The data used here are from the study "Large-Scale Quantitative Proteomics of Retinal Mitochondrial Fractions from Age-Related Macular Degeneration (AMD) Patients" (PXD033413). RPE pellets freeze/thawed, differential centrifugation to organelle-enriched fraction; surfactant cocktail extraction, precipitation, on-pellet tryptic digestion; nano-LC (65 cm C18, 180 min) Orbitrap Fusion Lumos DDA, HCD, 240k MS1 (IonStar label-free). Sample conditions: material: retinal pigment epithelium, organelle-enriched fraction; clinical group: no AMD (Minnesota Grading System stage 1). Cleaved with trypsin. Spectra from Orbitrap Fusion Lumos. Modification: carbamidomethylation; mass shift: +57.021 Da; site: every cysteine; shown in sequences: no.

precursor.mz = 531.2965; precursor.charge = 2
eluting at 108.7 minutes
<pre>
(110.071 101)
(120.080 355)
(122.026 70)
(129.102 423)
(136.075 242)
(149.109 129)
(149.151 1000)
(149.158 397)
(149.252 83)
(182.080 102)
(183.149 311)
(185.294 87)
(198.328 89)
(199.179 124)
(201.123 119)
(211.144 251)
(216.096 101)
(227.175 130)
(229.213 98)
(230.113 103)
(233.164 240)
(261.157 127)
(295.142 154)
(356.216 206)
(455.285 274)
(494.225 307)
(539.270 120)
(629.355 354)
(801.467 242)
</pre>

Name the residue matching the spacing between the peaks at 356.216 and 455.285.
The gap equals 99.069 and corresponds to valine (V), which has a residue mass of 99.068.

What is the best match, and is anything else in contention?
LLEVIPSQY
Posterior probability: 99%

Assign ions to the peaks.
- imm Y, 136.075
- y1, 182.080
- a2, 199.179
- b2, 227.175
- b3, 356.216
- b4, 455.285
- y4, 494.225

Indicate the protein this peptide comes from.
Peroxisomal bifunctional enzyme (EHHADH, Q08426), residues 442 to 450.

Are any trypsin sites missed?
No.

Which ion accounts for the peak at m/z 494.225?
m/z 494.225 is labelled y4, which refers to the last 4 residues (PSQY), charge 1+.

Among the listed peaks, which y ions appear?
y1 and y4.